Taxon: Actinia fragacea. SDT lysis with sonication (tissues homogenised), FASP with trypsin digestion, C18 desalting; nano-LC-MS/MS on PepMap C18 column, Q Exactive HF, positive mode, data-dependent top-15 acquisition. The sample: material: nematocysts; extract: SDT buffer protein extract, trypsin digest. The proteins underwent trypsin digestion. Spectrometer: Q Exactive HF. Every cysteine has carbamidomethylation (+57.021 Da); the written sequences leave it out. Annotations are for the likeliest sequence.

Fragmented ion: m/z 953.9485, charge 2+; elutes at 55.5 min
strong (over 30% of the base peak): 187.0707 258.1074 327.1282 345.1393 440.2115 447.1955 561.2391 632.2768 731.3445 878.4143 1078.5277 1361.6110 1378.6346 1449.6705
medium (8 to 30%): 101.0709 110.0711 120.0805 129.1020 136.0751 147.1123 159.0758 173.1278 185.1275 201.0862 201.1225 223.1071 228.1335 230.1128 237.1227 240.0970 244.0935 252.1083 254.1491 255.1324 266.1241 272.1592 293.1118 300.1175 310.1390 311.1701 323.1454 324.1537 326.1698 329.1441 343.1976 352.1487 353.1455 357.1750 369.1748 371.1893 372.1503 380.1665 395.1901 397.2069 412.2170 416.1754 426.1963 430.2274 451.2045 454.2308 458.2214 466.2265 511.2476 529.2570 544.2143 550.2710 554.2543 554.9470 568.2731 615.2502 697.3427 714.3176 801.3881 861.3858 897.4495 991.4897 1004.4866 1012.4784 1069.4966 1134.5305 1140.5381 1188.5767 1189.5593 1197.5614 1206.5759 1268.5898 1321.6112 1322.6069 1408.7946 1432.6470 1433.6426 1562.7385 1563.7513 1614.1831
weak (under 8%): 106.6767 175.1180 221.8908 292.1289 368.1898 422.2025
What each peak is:
y12: 1378.6346
y5: 632.2768
b2: 187.0707
y13: 1449.6705
b3: 258.1074
y7: 878.4143
y3: 447.1955
b4: 345.1393
y6: 731.3445
b4-H2O: 327.1282
b5-H2O: 440.2115
y9: 1078.5277
y4: 561.2391
y12-NH3: 1361.6110
internal ASL-H2O: 254.1491
imm H: 110.0711
y8: 991.4897
internal ASL: 272.1592
y10-NH3: 1189.5593
b6-H2O: 511.2476
a5: 430.2274
y5-NH3: 615.2502
a2: 159.0758
y13-NH3 M+1: 1433.6426
b5: 458.2214
internal NH: 252.1083
y10: 1206.5759
internal SL-CO: 173.1278
internal EA: 201.0862
internal ANHQ: 451.2045
y13-NH3: 1432.6470
internal HQ: 266.1241
internal SL: 201.1225
internal NHQ: 380.1665
internal ANH: 323.1454
y6-NH3: 714.3176
b6: 529.2570
imm Q: 101.0709
y7-NH3: 861.3858
imm Y: 136.0751
y11: 1321.6112
y4-NH3: 544.2143
internal AGDQ: 372.1503
internal LAGD: 357.1750
imm F: 120.0805
a3: 230.1128
b3-H2O: 240.0970
internal ASLA: 343.1976
y2-NH3: 293.1118
internal DQ: 244.0935
y2: 310.1390
internal LA: 185.1275
y10-H2O: 1188.5767
b7-H2O: 568.2731
y2-H2O: 292.1289
Best match: GEASLAGDQSLFVANHQY - 99%
Chemical formula: C83H123N23O29
Theoretical neutral mass: 1905.8857 Da
From protein: Fructose-bisphosphate aldolase (LOC116288771, A0A6P8H7K2)
Position in protein: 342-359